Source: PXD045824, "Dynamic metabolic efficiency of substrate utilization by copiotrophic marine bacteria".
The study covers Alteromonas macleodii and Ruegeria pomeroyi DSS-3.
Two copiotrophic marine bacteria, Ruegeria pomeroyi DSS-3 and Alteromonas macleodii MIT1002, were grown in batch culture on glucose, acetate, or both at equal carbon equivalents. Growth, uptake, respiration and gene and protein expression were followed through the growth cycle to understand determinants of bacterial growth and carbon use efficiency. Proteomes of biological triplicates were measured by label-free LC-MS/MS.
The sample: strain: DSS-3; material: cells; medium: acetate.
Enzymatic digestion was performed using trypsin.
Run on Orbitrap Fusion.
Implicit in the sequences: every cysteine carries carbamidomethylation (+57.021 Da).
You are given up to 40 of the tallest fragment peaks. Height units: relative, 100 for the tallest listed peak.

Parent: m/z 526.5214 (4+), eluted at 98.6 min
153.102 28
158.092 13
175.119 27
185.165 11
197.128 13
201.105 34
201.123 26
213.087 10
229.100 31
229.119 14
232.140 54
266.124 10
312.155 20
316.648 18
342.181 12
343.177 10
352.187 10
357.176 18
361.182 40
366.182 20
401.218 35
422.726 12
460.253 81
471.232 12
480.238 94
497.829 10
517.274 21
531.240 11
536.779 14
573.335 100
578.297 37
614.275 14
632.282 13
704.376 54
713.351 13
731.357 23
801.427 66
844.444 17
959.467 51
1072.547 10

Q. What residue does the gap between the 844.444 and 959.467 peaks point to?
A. Here the gap is 115.023, a match for aspartate (D) with its residue mass of 115.027.

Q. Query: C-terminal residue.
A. The residue is arginine (R).

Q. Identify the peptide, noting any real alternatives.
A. {"AGHGHATVLDLTEPMLVEGR": "99%"}

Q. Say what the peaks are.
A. 175.12 is y1, 232.14 is y2, 361.18 is y3, 460.25 is y4, 573.34 is y5, 704.38 is y6, 801.43 is y7, 401.22 is y7 2+, 266.12 is b3, 531.24 is b6, 316.65 is b7 2+, 731.36 is b8, 366.18 is b8 2+, 844.44 is b9, 422.73 is b9 2+, 959.47 is b10, 480.24 is b10 2+, 1072.55 is b11, 536.78 is b11 2+, 158.09 is y1-NH3, 614.28 is b7-H2O, 713.35 is b8-H2O, 357.18 is b8-H2O 2+, 471.23 is b10-H2O 2+, 578.30 is b12-H2O 2+, 201.11 is int(PM-CO), 201.12 is int(TV), 229.10 is int(PM), 229.12 is int(LD), 342.18 is int(PML)

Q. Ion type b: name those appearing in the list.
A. b3, b6, b7, b8, b9, b10 and b11.